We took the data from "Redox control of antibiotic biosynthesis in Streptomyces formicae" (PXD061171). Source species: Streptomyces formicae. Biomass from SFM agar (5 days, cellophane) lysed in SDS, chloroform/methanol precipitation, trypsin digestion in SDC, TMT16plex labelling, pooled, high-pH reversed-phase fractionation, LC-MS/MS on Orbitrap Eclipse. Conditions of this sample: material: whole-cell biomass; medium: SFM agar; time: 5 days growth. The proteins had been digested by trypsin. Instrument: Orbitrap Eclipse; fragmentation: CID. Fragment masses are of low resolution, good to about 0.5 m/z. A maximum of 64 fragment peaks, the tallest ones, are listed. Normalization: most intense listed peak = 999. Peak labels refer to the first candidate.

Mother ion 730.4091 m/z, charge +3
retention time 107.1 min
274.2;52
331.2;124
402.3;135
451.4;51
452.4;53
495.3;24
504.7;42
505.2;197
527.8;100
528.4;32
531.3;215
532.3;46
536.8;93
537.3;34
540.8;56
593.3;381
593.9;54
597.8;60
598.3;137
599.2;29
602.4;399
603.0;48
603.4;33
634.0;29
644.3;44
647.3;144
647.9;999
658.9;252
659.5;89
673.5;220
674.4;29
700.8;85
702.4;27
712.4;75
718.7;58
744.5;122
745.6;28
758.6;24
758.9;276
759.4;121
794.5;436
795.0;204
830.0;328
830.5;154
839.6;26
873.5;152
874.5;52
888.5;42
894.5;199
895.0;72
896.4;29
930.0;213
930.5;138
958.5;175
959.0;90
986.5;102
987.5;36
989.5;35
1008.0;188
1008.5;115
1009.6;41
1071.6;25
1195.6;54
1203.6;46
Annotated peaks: 274.2 (y2) | 331.2 (y3) | 402.3 (y4) | 531.3 (y5) | 532.3 (y5 iso1) | 593.3 (b9-H2O 2+) | 602.4 (y6) | 644.3 (b3-NH3) | 658.9 (b10 2+) | 673.5 (y7) | 674.4 (y7 iso1) | 744.5 (y8) | 745.6 (y8 iso1) | 758.9 (b12 2+) | 794.5 (b13 2+) | 830.0 (b14 2+) | 873.5 (y9) | 874.5 (y9 iso1) | 888.5 (b6) | 894.5 (b15 2+) | 930.0 (b16 2+) | 958.5 (b17 2+) | 986.5 (y10) | 987.5 (y10 iso1) | 989.5 (b7) | 1008.0 (b18 2+) | 1203.6 (b9)
Sequences that fit:
1) [TMTpro]-ENLGGLTTLLEAAAEAGVR	very strong
PTMs: a TMTpro tag on the N-terminus
Calculated monoisotopic mass: 2188.2024 Da
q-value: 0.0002